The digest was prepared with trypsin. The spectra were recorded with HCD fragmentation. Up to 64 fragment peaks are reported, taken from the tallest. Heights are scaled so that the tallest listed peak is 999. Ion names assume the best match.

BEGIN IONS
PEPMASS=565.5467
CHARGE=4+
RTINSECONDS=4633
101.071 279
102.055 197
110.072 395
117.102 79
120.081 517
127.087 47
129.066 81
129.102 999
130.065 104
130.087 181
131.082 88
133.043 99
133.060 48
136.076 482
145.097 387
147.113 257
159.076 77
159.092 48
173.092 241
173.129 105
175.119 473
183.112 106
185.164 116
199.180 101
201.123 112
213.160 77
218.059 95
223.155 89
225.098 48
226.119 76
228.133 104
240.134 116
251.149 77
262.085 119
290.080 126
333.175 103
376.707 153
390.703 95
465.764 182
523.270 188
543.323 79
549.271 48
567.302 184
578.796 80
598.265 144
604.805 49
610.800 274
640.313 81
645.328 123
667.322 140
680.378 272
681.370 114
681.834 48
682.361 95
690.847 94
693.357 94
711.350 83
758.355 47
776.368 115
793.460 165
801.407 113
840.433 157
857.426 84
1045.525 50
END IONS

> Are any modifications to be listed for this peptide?
Yes, this peptide carries deamidation on N12.

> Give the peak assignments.
ion	m/z
y1+ +R	175.119
y5+	680.378
y6+ +L	793.460
y7++ +H	465.764
y8+ +N[Deamidated]	1045.525
y8++	523.270
y9++ +Y	604.805
y10++ +A	640.313
y11++ +T	690.847
b2+ +TA	173.092
b6+	667.322
b7++ +L	390.703
y11-H2O++	681.834
a2+	145.097
immonium E	102.055
immonium H	110.072
immonium F	120.081
immonium Y	136.076

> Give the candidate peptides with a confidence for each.
TANKDHLVTAYN[Deamidated]HLFETKR 99%

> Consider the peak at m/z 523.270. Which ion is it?
It is y8++ at m/z 523.270: the last 8 residues (NHLFETKR), charge 2+.

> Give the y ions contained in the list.
y1, y5, y6, y7, y8, y9, y10 and y11.